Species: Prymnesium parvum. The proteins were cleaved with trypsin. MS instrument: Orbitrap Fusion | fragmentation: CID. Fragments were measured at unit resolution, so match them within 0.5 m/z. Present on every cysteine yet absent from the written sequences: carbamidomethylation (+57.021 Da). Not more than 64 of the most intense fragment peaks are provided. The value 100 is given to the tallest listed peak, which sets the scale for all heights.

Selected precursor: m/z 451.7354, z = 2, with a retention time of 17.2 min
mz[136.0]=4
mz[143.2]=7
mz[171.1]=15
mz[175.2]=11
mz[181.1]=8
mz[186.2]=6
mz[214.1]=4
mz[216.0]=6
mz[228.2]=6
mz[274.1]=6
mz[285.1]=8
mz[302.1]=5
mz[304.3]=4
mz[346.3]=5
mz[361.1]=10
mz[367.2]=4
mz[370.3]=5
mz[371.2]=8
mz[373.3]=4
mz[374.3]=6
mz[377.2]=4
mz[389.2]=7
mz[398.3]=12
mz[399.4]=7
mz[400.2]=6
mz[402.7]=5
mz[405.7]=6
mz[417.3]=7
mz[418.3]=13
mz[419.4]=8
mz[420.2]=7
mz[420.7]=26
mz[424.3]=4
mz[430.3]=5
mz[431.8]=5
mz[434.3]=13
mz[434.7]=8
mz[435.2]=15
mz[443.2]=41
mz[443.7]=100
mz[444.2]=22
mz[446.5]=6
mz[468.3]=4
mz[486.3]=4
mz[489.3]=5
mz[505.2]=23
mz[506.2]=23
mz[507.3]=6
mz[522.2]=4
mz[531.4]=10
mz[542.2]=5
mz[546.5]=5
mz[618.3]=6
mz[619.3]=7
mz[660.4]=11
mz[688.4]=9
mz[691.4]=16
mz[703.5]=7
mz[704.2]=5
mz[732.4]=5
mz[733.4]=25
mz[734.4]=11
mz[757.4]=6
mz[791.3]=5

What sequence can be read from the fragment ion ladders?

Precursor record: m/z 451.7354 | charge 2+ | neutral mass 901.456 Da.

y fragments, read from the C-terminus, starting with one water and one proton (19.018):
y1 175.2: +156.2 = R
y2 304.3: +129.1 = E
y3 361.1: +56.8 = G
y4 418.3: +57.2 = G
y5 505.2: +86.9 = S
y6 618.3: +113.1 = L/I
y7 732.4: +114.1 = N
Last y -> MH+ (whole peptide): 170.1 = a gap, perhaps A + V, or G + L/I

b-ion series, N-terminus onward, starting at 1.007 (a proton):
b2 171.1: +170.1 = a gap, perhaps A + V, or G + L/I
b3 285.1: +114.0 = N
b4 398.3: +113.2 = L/I
b6 542.2: +143.9 = a gap, perhaps G + S
Gap between the last b ion and the whole peptide (MH+, less water): 342.3 = a gap, perhaps R + W

Putting the steps together: <170.1>NLSGGER. This is not a full sequence. L = Leu or Ile.

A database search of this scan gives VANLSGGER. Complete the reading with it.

Gap 170.1 -> VA (170.106)
Whole peptide: calculated 901.462 Da, measured 901.456.

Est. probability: 0.99
Interpreted peaks:
mz,ion
175.2,y1 +R
304.3,y2 +E
361.1,y3 +G
418.3,y4 +G
505.2,y5 +S
618.3,y6 +L
732.4,y7 +N
171.1,b2 +VA
285.1,b3 +N
398.3,b4 +L
542.2,b6 +SG
468.3,b5-17
143.2,a2
443.2,precursor-18^2+
443.7,precursor-17^2+